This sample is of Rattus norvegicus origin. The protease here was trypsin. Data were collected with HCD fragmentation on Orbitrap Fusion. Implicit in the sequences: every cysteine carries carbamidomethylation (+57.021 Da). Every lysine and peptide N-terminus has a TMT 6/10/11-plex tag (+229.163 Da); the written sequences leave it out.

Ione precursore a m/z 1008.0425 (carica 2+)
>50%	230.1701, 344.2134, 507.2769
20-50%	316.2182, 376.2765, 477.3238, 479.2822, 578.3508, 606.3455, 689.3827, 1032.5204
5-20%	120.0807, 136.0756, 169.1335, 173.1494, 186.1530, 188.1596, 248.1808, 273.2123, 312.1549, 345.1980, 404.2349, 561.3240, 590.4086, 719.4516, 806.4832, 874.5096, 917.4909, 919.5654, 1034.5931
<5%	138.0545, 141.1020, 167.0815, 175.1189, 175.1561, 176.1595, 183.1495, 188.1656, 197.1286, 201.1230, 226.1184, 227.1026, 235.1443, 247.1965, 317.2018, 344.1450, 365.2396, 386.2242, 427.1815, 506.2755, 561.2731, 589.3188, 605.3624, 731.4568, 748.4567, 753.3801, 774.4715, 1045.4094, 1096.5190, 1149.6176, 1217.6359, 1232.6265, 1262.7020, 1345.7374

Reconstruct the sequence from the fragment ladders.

Given a precursor m/z of 1008.0425 and a charge of 2+, the neutral mass equals 2014.070 Da.

y ladder (C-terminus first), start = water + proton (19.018):
y1 376.2765: +357.2587 = K(+229.16)
y2 477.3238: +101.0473 = T
y3 590.4086: +113.0848 = L/I
y4 719.4516: +129.0430 = E
y5 806.4832: +87.0316 = S
y6 919.5654: +113.0822 = L/I
y7 1034.5931: +115.0277 = D
y8 1149.6176: +115.0245 = D
y9 1262.7020: +113.0844 = L/I
Delta (MH+ - last y): 752.38 = an unresolved gap

In the b series, reading runs from the N-terminus and begins at a proton (1.007):
b1 344.2134: +343.2061 = N with the terminal +229.16
b2 507.2769: +163.0635 = Y
b3 606.3455: +99.0686 = V
b4 753.3801: +147.0346 = M(+15.99)
b? 1096.5190: +343.1389 = an unresolved gap

Peptide: NYVM[Oxidation]IDDISELTK | calculated mass: 2014.070 Da. Telling L from I takes more than these masses.

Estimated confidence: 0.99
Annotation: {"136.0756": "immonium Y", "201.1230": "internal IS", "230.1701": "cleaved tag", "316.2182": "a1", "344.1450": "internal IDD", "344.2134": "b1", "376.2765": "y1", "477.3238": "y2", "479.2822": "a2", "507.2769": "b2", "578.3508": "a3", "589.3188": "b3-NH3", "590.4086": "y3", "606.3455": "b3", "689.3827": "b4-CH4SO", "719.4516": "y4", "753.3801": "b4", "806.4832": "y5", "917.4909": "b6-CH4SO", "919.5654": "y6", "1032.5204": "b7-CH4SO", "1034.5931": "y7", "1096.5190": "b7", "1149.6176": "y8", "1262.7020": "y9", "1345.7374": "y10-CH4SO"}